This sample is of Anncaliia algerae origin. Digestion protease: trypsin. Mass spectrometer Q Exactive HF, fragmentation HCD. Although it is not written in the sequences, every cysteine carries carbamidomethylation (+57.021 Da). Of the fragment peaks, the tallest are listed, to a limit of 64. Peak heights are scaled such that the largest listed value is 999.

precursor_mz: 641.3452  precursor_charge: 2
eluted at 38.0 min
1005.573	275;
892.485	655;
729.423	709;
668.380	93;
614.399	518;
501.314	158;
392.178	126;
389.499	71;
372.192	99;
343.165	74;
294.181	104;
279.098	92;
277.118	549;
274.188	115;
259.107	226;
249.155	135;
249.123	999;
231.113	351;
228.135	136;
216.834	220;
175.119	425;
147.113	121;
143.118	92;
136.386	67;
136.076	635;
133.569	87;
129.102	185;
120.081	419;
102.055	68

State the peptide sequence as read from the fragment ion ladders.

The 2+ precursor at m/z 641.3452 corresponds to a neutral mass of 1280.676 Da.

y series, reading in from the C-terminus, initial value water plus a proton (19.018):
y1 175.119: +156.101 = R
y2 274.188: +99.069 = V
y4 501.314: +227.126 = a gap consistent with A + R, or L/I + N, or Q + V
y5 614.399: +113.085 = L/I
y6 729.423: +115.024 = D
y7 892.485: +163.062 = Y
y8 1005.573: +113.088 = L/I
From the end of the y ladder to the whole peptide (MH+): 276.11 = a gap consistent with E + F

These steps get as far as [276.11 Da]LYDL[227.126 Da]VR, leaving the gaps open. Leu and Ile weigh the same, so both are written L.

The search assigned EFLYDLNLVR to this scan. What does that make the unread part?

EF accounts for the 276.11 gap (calc. 276.111).
NL accounts for the 227.126 gap (calc. 227.127).
Whole peptide: calculated 1280.676 Da, measured 1280.676.

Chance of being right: 0.99
Assigned peaks:
m/z 249.12: a2
m/z 729.42: y6
m/z 892.49: y7
m/z 136.08: imm Y
m/z 277.12: b2
m/z 614.40: y5
m/z 175.12: y1
m/z 120.08: imm F
m/z 1005.57: y8
m/z 259.11: b2-H2O
m/z 501.31: y4
m/z 228.14: internal LN
m/z 392.18: internal LYD
m/z 274.19: y2
m/z 372.19: b3-H2O
m/z 279.10: internal YD
m/z 102.06: a1